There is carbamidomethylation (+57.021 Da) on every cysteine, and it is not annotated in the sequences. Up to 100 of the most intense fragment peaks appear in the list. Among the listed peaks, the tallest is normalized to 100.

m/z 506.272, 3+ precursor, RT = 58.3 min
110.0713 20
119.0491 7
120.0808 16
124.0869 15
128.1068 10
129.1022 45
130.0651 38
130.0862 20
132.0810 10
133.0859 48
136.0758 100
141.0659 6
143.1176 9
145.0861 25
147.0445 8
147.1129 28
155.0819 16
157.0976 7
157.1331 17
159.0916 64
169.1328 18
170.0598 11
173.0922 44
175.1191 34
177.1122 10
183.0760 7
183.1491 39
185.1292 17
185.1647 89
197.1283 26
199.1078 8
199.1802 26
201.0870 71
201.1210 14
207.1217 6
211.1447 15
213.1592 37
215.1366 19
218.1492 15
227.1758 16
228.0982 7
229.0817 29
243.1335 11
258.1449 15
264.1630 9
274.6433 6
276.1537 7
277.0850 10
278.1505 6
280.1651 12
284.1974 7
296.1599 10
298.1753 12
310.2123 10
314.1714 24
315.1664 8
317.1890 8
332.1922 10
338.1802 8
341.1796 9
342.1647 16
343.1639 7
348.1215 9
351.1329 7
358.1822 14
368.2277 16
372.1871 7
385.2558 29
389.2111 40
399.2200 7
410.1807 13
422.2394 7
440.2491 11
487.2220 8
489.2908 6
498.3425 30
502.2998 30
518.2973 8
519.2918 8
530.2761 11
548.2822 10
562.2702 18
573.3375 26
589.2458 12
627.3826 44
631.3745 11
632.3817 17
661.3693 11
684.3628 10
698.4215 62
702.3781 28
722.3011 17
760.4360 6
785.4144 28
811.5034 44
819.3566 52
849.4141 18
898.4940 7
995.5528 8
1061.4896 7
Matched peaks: y1+ +K at 147.1129 | y2+ +A at 218.1492 | y3+ +N at 332.1922 | y4+ +G at 389.2111 | y5+ +I at 502.2998 | y6+ +A at 573.3375 | y7+ +E at 702.3781 | y8+ +M[+15.9949] at 849.4141 | y10++ +PI at 530.2761 | b2+ +VL at 213.1592 | b3+ +A at 284.1974 | y1-H2O+ at 129.1022 | y1-NH3+ at 130.0862 | y2-NH3+ at 201.1210 | y3-NH3+ at 315.1664 | y4-NH3+ at 372.1871 | y7-H2O+ at 684.3628 | y8-CH4SO+ at 785.4144 | y9-CH4SO+ at 898.4940 | y10-CH4SO+ at 995.5528 | b5-H2O+ at 440.2491 | a2+ at 185.1647 | SPI-H2O internal at 280.1651 | EAI-H2O internal at 296.1599 | SPI internal at 298.1753 | EAI internal at 314.1714 | ASSP internal at 343.1639 | M[+15.9949]EA internal at 348.1215 | PIM[+15.9949] internal at 358.1822 | PIM[+15.9949]E internal at 487.2220
Leading candidate: VLASSPIM[+15.9949]EAIGNAK (0.99)
Modifications: oxidation on M8
Formula: C65H113N17O22S
Explained intensity: 30%
Bond coverage: 11 of 14
Protein match: Unconventional myosin-Vb (MYO5B, Q9ULV0)

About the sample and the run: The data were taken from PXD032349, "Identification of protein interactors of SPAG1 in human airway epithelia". Origin (species): Homo sapiens. Enzyme: trypsin. The instrument was Q Exactive HF, and the fragmentation method was HCD.